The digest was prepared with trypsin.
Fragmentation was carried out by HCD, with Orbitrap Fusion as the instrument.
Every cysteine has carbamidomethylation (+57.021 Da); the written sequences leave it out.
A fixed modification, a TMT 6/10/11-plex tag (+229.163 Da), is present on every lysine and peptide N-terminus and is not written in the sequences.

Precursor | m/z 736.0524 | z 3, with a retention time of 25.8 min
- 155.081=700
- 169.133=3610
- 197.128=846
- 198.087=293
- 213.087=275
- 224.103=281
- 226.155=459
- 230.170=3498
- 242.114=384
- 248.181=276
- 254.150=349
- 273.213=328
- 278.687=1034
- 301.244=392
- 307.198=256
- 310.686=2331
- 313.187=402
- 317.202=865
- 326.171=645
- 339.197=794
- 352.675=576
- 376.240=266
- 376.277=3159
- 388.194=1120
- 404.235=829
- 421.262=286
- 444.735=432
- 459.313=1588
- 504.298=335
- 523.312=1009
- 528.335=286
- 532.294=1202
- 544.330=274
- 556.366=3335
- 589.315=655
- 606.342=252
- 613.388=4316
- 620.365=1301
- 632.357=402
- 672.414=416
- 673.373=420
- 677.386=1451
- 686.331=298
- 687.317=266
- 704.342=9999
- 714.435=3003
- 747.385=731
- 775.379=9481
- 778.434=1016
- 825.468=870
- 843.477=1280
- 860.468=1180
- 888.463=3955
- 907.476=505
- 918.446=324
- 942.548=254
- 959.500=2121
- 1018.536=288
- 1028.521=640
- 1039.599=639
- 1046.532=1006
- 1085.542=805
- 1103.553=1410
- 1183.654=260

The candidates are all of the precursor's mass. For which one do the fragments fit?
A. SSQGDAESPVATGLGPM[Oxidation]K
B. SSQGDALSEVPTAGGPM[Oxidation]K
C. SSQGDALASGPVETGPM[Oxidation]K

Final answer: C, SSQGDALASGPVETGPM[Oxidation]K.

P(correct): 99%
Assignments: {"b5": 704.342, "b6": 775.379, "y4-CH4SO": 613.388, "b7": 888.463, "internal PV-CO": 169.133, "intact tag": 230.170, "y3-CH4SO": 556.366, "y1": 376.277, "y5-CH4SO": 714.435, "y3^2": 310.686, "b8": 959.500, "y2-CH4SO": 459.313, "y4": 677.386, "b10": 1103.553, "y3": 620.365, "y6-CH4SO": 843.477, "b3": 532.294, "a7": 860.468, "y3-CH4SO^2": 278.687, "y5": 778.434, "y2": 523.312, "b9": 1046.532, "b1": 317.202, "internal PV": 197.128, "b2": 404.235, "b10-H2O": 1085.542, "y4^2": 339.197, "a6": 747.385, "internal GP": 155.081, "b4": 589.315, "internal PVE": 326.171, "b9-H2O": 1028.521, "y8-CH4SO": 1039.599, "y6": 907.476, "internal SGP": 242.114, "internal GPV": 254.150, "a3": 504.298, "b5-H2O": 686.331, "a9": 1018.536, "internal SGP-H2O": 224.103, "b5-NH3": 687.317, "a2": 376.240, "y10-CH4SO": 1183.654, "y4-CH4SO^2": 307.198, "y7-CH4SO": 942.548}